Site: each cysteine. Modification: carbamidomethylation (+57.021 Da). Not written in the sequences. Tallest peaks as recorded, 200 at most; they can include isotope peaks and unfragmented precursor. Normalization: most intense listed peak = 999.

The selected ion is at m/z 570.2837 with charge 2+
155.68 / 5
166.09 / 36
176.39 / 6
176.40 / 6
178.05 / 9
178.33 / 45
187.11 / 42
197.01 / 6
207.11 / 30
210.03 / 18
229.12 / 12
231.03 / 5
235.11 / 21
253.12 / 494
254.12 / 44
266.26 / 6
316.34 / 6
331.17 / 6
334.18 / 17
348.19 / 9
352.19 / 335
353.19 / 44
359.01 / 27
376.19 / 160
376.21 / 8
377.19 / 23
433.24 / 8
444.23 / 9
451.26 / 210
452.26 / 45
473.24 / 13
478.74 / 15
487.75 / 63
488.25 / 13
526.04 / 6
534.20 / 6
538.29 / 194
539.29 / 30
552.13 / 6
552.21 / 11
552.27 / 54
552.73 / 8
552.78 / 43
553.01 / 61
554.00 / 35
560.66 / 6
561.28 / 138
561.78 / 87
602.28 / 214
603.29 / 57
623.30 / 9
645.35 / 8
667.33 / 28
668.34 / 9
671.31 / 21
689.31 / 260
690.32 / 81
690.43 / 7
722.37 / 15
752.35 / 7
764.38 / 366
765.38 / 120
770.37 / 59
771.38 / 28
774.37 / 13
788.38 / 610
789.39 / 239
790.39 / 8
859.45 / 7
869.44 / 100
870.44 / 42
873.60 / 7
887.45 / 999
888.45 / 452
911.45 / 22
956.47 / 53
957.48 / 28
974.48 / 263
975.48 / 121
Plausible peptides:
- LDFPESVVSF (99%)
Theoretical neutral mass: 1138.5546 Da
Error: -1.6 ppm
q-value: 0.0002
Taxon: Staphylococcus aureus
Measured neutral mass: 1138.553 Da
Cleavage: one end was not made by the enzyme
Order not fixed by the main ion series: L1-D2
Peaks accounted for:
| m/z | ion |
|---|---|
| 166.09 | y1 |
| 187.11 | int(SV) |
| 229.12 | b2 |
| 235.11 | y2-H2O |
| 253.12 | y2 |
| 254.12 | y2 iso1 |
| 334.18 | y3-H2O |
| 348.19 | a3 |
| 352.19 | y3 |
| 353.19 | y3 iso1 |
| 376.19 | b3 |
| 377.19 | b3 iso1 |
| 433.24 | y4-H2O |
| 451.26 | y4 |
| 452.26 | y4 iso1 |
| 473.24 | b4 |
| 538.29 | y5 |
| 539.29 | y5 iso1 |
| 561.28 | p-H2O++ |
| 561.78 | p-H2O++ iso1 |
| 602.28 | b5 |
| 603.29 | b5 iso1 |
| 667.33 | y6 |
| 668.34 | y6 iso1 |
| 671.31 | b6-H2O |
| 689.31 | b6 |
| 690.32 | b6 iso1 |
| 764.38 | y7 |
| 765.38 | y7 iso1 |
| 770.37 | b7-H2O |
| 771.38 | b7-H2O iso1 |
| 788.38 | b7 |
| 789.39 | b7 iso1 |
| 790.39 | b7 iso2 |
| 859.45 | a8 |
| 869.44 | b8-H2O |
| 870.44 | b8-H2O iso1 |
| 887.45 | b8 |
| 888.45 | b8 iso1 |
| 911.45 | y8 |
| 956.47 | b9-H2O |
| 957.48 | b9-H2O iso1 |
| 974.48 | b9 |
| 975.48 | b9 iso1 |

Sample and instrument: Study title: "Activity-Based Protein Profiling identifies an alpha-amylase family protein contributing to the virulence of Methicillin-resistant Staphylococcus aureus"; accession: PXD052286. Taxon: Staphylococcus aureus. Experimental condition: strain: USA300 JE2; material: cells; medium: tryptic soy agar with 100 mM MgCl2; time: 24 h growth; extract: streptavidin enrichment of probe-labelled proteins. Peptides were produced with trypsin as the protease. Data were collected with CID fragmentation on LTQ Orbitrap.